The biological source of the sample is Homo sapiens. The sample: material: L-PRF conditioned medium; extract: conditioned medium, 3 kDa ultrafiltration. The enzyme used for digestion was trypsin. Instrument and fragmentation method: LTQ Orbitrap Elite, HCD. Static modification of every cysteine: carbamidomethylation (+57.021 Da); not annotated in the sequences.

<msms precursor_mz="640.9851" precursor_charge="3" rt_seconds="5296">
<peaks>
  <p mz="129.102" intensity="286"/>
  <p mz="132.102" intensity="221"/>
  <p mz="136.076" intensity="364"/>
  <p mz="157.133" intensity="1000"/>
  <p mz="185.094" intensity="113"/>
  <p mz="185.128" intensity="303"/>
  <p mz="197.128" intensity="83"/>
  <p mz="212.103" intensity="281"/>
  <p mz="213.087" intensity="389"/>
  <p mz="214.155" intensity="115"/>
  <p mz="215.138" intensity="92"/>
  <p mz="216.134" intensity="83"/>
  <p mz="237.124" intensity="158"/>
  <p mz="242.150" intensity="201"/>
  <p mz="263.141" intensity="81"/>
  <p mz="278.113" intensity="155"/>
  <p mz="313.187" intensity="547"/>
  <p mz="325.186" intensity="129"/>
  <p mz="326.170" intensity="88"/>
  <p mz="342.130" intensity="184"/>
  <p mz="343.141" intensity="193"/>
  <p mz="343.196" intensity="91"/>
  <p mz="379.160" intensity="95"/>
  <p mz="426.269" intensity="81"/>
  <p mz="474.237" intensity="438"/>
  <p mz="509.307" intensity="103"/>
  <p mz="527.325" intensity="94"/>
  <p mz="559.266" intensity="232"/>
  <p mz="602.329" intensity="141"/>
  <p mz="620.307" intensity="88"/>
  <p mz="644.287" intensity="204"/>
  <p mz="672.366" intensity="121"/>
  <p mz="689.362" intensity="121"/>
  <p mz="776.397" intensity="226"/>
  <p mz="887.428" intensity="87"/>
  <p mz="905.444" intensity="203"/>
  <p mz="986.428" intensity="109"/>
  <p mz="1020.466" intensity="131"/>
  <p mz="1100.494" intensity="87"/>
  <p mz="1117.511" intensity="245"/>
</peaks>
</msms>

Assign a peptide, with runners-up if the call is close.
AIQLTYNPDESSKPNMI (confident, 99%)

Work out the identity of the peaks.
157.133 a2
313.187 b3
474.237 y4
213.087 internal PD
136.076 immonium Y
185.128 b2
212.103 internal NP
1117.511 y10
559.266 y10²⁺
776.397 y7
132.102 y1
644.287 internal PDESSK
905.444 y8
242.150 internal IQ
343.141 internal PNM
342.130 internal PDE
278.113 internal YN
602.329 y5
1020.466 y9
325.186 internal QLT-H2O
672.366 b6-H2O
689.362 y6
214.155 internal IQ-CO
185.094 internal PD-CO
509.307 b5-H2O
379.160 internal TYN
527.325 b5
215.138 internal LT
343.196 internal QLT
887.428 y8-H2O
1100.494 y10-NH3
216.134 internal SK
197.128 internal LT-H2O
426.269 b4
263.141 y2

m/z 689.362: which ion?
The ion observed at m/z 689.362 is y6. It represents the last 6 residues (SKPNMI), charge 1+.

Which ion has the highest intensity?
Ion: a2. m/z: 157.133. Corresponds to the first 2 residues (AI), charge 1+, minus CO.

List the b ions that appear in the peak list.
b2, b3, b4 and b5.

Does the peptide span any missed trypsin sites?
The peptide contains none.